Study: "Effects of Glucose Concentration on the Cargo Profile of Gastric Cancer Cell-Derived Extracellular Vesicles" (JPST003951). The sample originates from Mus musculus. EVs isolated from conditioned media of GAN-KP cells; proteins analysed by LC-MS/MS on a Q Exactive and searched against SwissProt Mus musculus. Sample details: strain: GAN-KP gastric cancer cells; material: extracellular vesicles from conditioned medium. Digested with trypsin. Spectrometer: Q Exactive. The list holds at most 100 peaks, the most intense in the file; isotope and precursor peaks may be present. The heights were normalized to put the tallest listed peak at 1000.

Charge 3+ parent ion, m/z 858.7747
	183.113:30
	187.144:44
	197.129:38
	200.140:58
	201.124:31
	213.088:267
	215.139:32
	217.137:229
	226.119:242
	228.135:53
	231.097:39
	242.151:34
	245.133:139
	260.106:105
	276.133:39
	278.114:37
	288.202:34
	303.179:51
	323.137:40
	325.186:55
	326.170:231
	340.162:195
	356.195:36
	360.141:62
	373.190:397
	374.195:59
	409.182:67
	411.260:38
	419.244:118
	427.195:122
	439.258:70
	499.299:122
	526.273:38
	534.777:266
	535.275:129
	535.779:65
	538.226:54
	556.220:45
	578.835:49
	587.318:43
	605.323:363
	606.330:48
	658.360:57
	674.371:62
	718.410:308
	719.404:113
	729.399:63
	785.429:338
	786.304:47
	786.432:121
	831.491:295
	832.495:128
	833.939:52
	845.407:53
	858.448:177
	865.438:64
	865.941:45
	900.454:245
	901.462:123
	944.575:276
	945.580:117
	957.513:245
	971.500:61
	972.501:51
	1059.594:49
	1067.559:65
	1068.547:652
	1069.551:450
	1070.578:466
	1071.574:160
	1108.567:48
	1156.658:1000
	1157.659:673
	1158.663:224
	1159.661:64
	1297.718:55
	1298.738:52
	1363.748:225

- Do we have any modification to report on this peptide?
  Yes. To report: oxidation on M12.

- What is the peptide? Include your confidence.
  1) LMQLTEEPQNSM(ox)PDIIIWMIR [90%]

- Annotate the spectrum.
  y9 at 1156.658; y9 iso1 at 1157.659; b3 at 373.190; y4 at 605.323; y5 at 718.410; y6 at 831.491; y7 at 944.575; int PDI at 326.170; a2 at 217.137; y9 iso2 at 1158.663; int PQN at 340.162; b2 at 245.133; y6 iso1 at 832.495; int PQNS at 427.195; y3 at 419.244; y7 iso1 at 945.580; int PDII at 439.258; y14(2+) at 865.438; y9 iso3 at 1159.661; int TEE at 360.141; b3 iso1 at 374.195; b7 at 845.407; y9(2+) at 578.835; y8 at 1059.594; y4 iso1 at 606.330; y14(2+) iso1 at 865.941; b5 at 587.318; y2 at 288.202

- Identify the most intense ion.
  The signal at m/z 1156.658 corresponds to y9, namely the last 9 residues (PDIIIWMIR), charge 1+.

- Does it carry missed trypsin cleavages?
  No site was missed.

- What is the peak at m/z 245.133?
  The peak at m/z 245.133 is the ion b2, which here means the first 2 residues (LM), charge 1+.